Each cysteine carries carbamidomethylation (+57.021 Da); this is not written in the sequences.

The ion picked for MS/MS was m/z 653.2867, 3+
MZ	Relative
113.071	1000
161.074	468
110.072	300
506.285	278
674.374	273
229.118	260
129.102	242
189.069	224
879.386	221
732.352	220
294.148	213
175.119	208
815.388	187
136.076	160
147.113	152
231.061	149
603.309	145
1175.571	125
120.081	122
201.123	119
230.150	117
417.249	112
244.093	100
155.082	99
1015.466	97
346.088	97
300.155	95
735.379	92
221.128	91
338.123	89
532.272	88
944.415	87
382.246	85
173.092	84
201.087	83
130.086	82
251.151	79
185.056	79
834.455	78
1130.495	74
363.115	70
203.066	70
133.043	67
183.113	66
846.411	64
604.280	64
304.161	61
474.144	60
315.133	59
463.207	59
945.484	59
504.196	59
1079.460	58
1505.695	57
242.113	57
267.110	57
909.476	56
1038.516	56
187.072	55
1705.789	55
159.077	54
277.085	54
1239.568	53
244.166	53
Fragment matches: 110.072 imm H, 129.102 y1-H2O, 130.086 y1-NH3, 133.043 imm C(cam), 136.076 imm Y, 147.113 y1, 161.074 a2, 189.069 b2, 230.150 y2-CH4SO, 294.148 y2, 1038.516 y9-CH4SO, 1175.571 y10-CH4SO, 1239.568 y10, 1505.695 y13-CH4SO, 1705.789 y15-CH4SO
Best candidate: GMEACGIHETTYNSIM[Oxidation]K
Estimated probability: 80%

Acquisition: The study covers Spodoptera frugiperda and Trichoplusia ni. Conditions of this sample: strain: Sf21; material: cells; extract: tryptic peptides, high pH reversed-phase prefractionated; method: MaxQuant Andromeda peak list, HCD FTMS. The protease used was trypsin. Processing: isotope clusters collapsed and converted to charge 1; other peaks left as measured.